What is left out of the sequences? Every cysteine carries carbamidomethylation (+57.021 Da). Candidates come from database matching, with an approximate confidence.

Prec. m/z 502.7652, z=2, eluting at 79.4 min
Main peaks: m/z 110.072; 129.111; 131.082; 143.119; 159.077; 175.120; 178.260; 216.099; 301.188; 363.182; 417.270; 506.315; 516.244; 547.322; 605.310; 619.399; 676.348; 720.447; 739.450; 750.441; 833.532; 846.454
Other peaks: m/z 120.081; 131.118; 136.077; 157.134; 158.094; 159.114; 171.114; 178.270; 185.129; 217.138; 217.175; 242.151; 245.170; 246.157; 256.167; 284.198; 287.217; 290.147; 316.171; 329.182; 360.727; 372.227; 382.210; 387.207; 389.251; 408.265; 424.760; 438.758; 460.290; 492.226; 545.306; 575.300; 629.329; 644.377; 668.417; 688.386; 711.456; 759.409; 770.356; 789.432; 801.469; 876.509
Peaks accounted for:
* 175.12 = y(1) +R
* 460.29 = y(4) +TAL
* 688.39 = y(6) +PM
* 846.45 = y(8) +SA
* 159.08 = b(2) +SA
* 158.09 = y(1)-NH3
* 131.08 = a(2)
Rank 1: SASAPMTALR, probability 0.90
PTMs: none; Elemental formula: C41H73N13O14S; Calculated mass: 1003.5121 Da; Error: +3.8 ppm; Matched intensity: 13%; Backbone bonds with an ion: 4 of 9; Taxon: Rhizobium etli; Observed mass: 1003.516 Da; Residues the ladder does not order: S1-A2, S3-A4, P5-M6, T7-L9

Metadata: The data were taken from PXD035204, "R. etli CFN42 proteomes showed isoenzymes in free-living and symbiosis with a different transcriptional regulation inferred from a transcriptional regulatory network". The sample derives from Rhizobium etli CFN 42. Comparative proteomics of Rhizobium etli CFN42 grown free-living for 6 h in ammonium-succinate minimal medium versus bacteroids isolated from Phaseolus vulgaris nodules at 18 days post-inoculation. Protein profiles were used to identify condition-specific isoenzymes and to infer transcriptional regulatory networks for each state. Sample conditions: strain: CFN42; material: bacteroids from root nodules; setting: symbiosis with Phaseolus vulgaris; time: 18 days post-inoculation. Protease: trypsin. Tandem mass spectra were obtained on LTQ by means of HCD fragmentation.